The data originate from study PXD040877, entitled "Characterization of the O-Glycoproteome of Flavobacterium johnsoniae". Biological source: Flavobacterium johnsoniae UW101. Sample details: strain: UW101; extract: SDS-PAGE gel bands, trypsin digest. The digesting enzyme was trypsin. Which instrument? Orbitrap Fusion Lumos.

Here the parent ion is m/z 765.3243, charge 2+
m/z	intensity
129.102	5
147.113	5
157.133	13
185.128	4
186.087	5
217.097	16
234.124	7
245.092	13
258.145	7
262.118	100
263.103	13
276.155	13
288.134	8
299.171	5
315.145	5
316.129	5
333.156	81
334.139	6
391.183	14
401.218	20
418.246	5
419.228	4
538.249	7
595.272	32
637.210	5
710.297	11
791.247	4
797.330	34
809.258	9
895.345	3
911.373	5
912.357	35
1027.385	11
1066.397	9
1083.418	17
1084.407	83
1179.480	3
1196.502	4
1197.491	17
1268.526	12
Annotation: 129.102 is y1-18 | 147.113 is y1 | 157.133 is internal AI-28 | 185.128 is internal AI | 186.087 is internal NA | 234.124 is a2 | 245.092 is b2-17 | 258.145 is y2-18 | 262.118 is b2 | 263.103 is internal FD | 276.155 is y2 | 299.171 is internal NAI | 315.145 is b3-18 | 316.129 is b3-17 | 333.156 is b3 | 391.183 is y3 | 538.249 is y4 | 595.272 is y5 | 710.297 is y6 | 797.330 is y7 | 912.357 is y8 | 1027.385 is y9 | 1066.397 is y10-18 | 1084.407 is y10 | 1179.480 is y11-18 | 1197.491 is y11 | 1268.526 is y12
Match: FNAIGDN[Deamidated]SDGFDEK, confident
Modifications: deamidation on N7; Molecular formula: C65H92N16O27; Monoisotopic mass: 1528.6318 Da; Mass error: +1.5 ppm; Share of listed intensity explained: 84%; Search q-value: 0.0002; Residues whose order the peaks leave open: F1-N2